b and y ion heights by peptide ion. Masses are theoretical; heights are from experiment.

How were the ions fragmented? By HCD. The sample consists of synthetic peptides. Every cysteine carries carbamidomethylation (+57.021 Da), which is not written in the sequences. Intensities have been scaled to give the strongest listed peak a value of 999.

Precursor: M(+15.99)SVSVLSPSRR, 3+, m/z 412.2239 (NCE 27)
451.264(999) y8++
500.799(403) y9++
544.315(384) y10++
358.214(279) y6++
407.748(176) y7++
235.075(83) b2+
301.672(76) y5++
175.119(49) y1+
334.143(46) b3+
515.305(42) y4+
258.156(36) y4++
602.337(33) y5+
715.421(20) y6+

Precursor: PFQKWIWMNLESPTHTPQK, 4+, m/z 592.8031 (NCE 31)
626.320(999) y11++
448.235(899) y8++
372.224(893) y3+
808.431(868) y7+
691.840(845) y12++
895.463(799) y8+
784.880(623) y13++
245.128(621) b2+
147.113(547) y1+
800.445(486) b6+
687.361(483) b5+
569.299(478) y10++
404.719(477) y7++
473.272(460) y4+
512.757(457) y9++
1024.506(456) y9+
610.331(383) y5+
373.187(380) b3+
559.286(343) b8++
616.308(312) b9++
501.282(268) b4+
493.766(260) b7++
711.378(260) y6+
757.717(232) y18+++
672.850(230) b10++
305.669(222) y5++
400.726(221) b6++
666.329(211) b16+++
986.525(182) b7+
344.184(181) b5++
523.589(158) y13+++
841.422(155) y14++
737.371(147) b11++
1137.590(146) y10+
275.171(125) y2+
998.509(124) y16++

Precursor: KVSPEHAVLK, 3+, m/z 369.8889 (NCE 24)
440.748(999) y8++
397.232(867) y7++
430.302(370) y4+
490.282(303) y9++
375.201(297) b7++
147.113(290) y1+
793.457(247) y7+
424.735(235) b8++
339.682(233) b6++
284.184(204) y5++
567.361(180) y5+
541.298(156) b5+
260.197(145) y2+
481.277(131) b9++
359.265(125) y3+
696.404(84) y6+
880.489(49) y8+
848.462(38) b8+
348.706(31) y6++
749.394(30) b7+
412.255(28) b4+
228.171(27) b2+
315.203(27) b3+